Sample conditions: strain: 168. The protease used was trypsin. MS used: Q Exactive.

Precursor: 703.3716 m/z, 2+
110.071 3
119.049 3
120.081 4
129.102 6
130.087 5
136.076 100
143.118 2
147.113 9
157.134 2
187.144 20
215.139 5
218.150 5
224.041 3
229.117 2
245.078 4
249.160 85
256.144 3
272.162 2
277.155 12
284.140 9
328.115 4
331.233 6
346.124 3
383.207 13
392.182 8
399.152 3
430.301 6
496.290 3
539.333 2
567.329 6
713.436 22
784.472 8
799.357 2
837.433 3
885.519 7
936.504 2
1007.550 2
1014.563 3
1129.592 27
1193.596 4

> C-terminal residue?
Lysine, i.e. K.

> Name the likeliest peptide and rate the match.
YIDETAPWVLAK
Certainty: 0.99
Other candidates: nothing close

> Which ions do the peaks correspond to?
129.102 → y1-H2O
130.087 → y1-NH3
136.076 → immonium Y
147.113 → y1
218.150 → y2
229.117 → int. ID
245.078 → int. DE
249.160 → a2
256.144 → int. PW-CO
277.155 → b2
284.140 → int. PW
328.115 → int. DET-H2O
331.233 → y3
346.124 → int. DET
383.207 → int. PWV
392.182 → b3
430.301 → y4
496.290 → int. PWVL
567.329 → int. PWVLA
713.436 → y6
784.472 → y7
885.519 → y8
1014.563 → y9
1129.592 → y10

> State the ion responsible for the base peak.
At m/z 136.076 the ion is immonium Y, which denotes the immonium ion of tyrosine.